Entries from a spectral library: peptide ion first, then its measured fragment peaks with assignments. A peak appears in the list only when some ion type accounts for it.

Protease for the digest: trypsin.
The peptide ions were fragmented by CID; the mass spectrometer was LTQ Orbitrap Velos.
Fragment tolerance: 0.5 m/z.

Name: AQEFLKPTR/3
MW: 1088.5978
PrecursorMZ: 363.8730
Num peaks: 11
200.11 74 b2
251.18 39 y4++
355.24 87 y3-H2O
373.29 92 y3
381.41 60 y6++
436.94 150 y7-H2O++
445.96 999 y7++
476.29 63 b4
501.46 581 y4
509.99 270 y8++
589.38 33 b5
Estimated probability: 99%

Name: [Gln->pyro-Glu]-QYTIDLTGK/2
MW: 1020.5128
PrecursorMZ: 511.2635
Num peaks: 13
305.17 268 y3
374.21 108 y7++
376.18 97 b3
418.30 135 y4
471.25 145 b4-H2O
489.29 355 b4
502.26 999 p-H2O++
533.35 804 y5
604.22 173 b5
646.42 115 y6
717.43 176 b6
747.41 57 y7
818.37 127 b7
Estimated probability: 99%

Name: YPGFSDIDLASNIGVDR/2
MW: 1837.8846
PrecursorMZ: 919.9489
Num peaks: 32
437.22 131 a4
446.23 175 y4
559.41 96 y5
667.37 164 b6
673.56 189 y6
752.43 121 a7
760.50 677 y7
761.52 156 y7 isotope
780.51 152 b7
831.53 713 y8
832.60 228 y8 isotope
838.72 999 y16++
895.48 319 b8
896.47 150 b8 isotope
911.14 101 p-H2O++
944.60 660 y9
945.65 212 y9 isotope
1008.45 89 b9
1059.60 885 y10
1060.60 435 y10 isotope
1079.52 153 b10
1172.71 378 y11
1173.73 211 y11 isotope
1287.81 300 y12
1288.76 122 y12 isotope
1374.80 658 y13
1375.79 384 y13 isotope
1393.81 90 b13
1578.83 183 y15
1579.88 135 y15 isotope
1664.82 90 b16
1665.83 84 b16 isotope
Estimated probability: 99%

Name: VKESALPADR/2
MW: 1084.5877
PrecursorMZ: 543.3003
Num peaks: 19
228.18 172 b2
339.19 80 b3-H2O
357.29 222 b3
458.27 540 y4
459.28 127 y4 isotope
493.76 194 y9++
497.38 76 b5-H2O
515.32 189 b5
534.09 787 p-H2O++
571.35 229 y5
628.40 454 b6
629.49 86 b6 isotope
642.49 113 y6
729.54 393 y7
730.48 144 y7 isotope
840.60 80 y8-H2O
858.46 999 y8
859.47 376 y8 isotope
911.59 92 b9
Estimated probability: 99%